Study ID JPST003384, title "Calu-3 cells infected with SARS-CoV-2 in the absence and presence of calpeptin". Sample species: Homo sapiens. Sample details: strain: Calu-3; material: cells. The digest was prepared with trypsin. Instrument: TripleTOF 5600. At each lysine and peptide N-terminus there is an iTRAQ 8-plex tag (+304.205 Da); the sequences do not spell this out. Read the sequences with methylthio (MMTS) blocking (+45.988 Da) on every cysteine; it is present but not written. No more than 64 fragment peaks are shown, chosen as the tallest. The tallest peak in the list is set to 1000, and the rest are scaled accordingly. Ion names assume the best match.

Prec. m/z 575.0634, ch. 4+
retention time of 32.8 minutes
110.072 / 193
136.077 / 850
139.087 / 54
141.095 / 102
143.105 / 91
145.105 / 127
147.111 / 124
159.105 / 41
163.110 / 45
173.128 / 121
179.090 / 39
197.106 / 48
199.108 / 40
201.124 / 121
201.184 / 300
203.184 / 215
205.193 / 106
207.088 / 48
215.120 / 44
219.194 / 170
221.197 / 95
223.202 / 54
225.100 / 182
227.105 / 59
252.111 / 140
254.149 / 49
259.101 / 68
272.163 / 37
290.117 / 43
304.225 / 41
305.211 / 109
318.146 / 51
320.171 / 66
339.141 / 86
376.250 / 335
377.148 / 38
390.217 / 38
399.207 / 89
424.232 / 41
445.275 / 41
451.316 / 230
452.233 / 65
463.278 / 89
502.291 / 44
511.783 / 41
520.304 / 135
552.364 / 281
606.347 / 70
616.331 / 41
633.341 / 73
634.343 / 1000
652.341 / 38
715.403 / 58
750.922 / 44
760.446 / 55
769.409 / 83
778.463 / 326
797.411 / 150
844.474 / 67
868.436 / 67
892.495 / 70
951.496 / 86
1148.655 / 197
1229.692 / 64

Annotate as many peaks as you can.
451.32 y1 +K; 552.36 y2 +T; 778.46 y4 +PE; 892.50 y5 +N; 1229.69 y8 +ISH; 715.40 y10(2+) +TV; 750.92 y11(2+) +A; 376.25 b1 +A; 463.28 b2 +S; 520.30 b3 +G; 634.34 b4 +N; 797.41 b5 +Y; 868.44 b6 +A; 760.45 y4-H2O; 606.35 y8-H2O(2+); 445.28 b2-H2O; 502.29 b3-H2O; 616.33 b4-H2O; 951.50 b7-H2O; 769.41 a5; 173.13 internal TV-CO; 201.12 internal TV; 254.15 internal ATV-H2O; 259.10 internal SGN; 272.16 internal ATV; 339.14 internal SHN; 110.07 imm. H; 136.08 imm. Y; 305.21 cleaved tag

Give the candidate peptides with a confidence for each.
* ASGNYATVISHNPETK (prob. 0.99)

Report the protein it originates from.
Large ribosomal subunit protein uL2 (RPL8, P62917), residues 129 to 144.

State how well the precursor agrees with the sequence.
That is an error of -1.2 ppm, since the calculated m/z is 575.0641.

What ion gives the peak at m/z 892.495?
The ion at m/z 892.495 is y5, corresponding to the last 5 residues (NPETK), charge 1+.